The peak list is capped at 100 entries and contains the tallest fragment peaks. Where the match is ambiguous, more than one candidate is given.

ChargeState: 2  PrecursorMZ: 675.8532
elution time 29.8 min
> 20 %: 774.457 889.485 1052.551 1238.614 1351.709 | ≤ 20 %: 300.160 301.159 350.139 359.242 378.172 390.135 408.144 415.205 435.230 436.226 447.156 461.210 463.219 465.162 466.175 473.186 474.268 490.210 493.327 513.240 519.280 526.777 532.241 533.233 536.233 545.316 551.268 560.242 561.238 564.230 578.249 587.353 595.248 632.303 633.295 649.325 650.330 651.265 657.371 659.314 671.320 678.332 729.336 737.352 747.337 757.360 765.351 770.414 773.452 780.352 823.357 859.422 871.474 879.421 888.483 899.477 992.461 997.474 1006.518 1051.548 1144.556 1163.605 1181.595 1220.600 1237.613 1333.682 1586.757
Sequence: IGEYDVSIDIAR - 99%
PTMs: none | Chemical formula: C59H95N15O21 | Monoisotopic mass: 1349.6827 Da | Mass error: +6.8 ppm | Bonds covered: 7 of 11 | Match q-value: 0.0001 | Observed mass: 1349.692 Da | Order not shown by the fragments: G2-E3, V6-S7, I10-R12
Matched peaks:
- 359.242: y3
- 474.268: y4
- 587.353: y5
- 773.452: y7
- 888.483: y8
- 1051.548: y9
- 1237.613: y11
- 300.160: b3
- 463.219: b4
- 578.249: b5
- 992.461: b9
- 560.242: b5-H2O
- 859.422: b8-H2O
- 350.139: internal-GEY
- 408.144: internal-EYD
- 465.162: internal-GEYD

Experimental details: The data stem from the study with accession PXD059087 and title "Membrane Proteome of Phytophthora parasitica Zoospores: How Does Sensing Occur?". Organism(s): Phytophthora nicotianae. Recorded for this sample: material: zoospore flagella membrane fraction; time: zoospore stage; medium: V8 liquid medium, then 2% water agar for 7 days, zoospores released in water; extract: membrane-enriched (Mem-PER), SDS-PAGE gel band in-gel tryptic digest. Protein cleavage by trypsin. Recorded on timsTOF Pro.